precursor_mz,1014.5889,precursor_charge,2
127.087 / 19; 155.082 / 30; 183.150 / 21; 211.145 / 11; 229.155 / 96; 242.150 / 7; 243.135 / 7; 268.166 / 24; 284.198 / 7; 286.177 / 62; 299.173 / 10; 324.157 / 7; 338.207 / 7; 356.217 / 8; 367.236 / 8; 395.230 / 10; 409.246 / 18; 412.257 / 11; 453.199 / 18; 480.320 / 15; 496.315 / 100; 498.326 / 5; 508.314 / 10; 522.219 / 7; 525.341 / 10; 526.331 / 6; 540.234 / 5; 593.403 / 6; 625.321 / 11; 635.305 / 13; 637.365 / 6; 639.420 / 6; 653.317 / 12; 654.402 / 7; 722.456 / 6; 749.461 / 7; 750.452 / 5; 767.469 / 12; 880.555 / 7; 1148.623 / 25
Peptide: LGLQLLELPPEESLPLGPL, fairly high
Theoretical neutral mass: 2027.1554 Da; Intensity explained: 79%; Protein: Putative hydrolase DDAH2 (DDAH2, O95865); Residues: 56-74; Protein's organism: Homo sapiens; Residues the ladder does not order: L1-L3, L6-E7, P9-L14, P15-L16, P18-L19
Assignments: int(GP-CO) 127.087, int(GP) 155.082, y2-H2O 211.145, y2 229.155, int(LQ) 242.150, int(LE) 243.135, y3-H2O 268.166, b3 284.198, y3 286.177, int(GLQ) 299.173, int(PPE) 324.157, int(LLE-H2O) 338.207, int(LLE) 356.217, b4-NH3 395.230, b4 412.257, int(PPEE) 453.199, y5 496.315, b5-NH3 508.314, b5 525.341, int(PPEES) 540.234, int(PPEESL) 653.317, b7-H2O 749.461, b7 767.469, b8 880.555, y11 1148.623

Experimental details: The sample comes from Homo sapiens. The fragments were produced by HCD.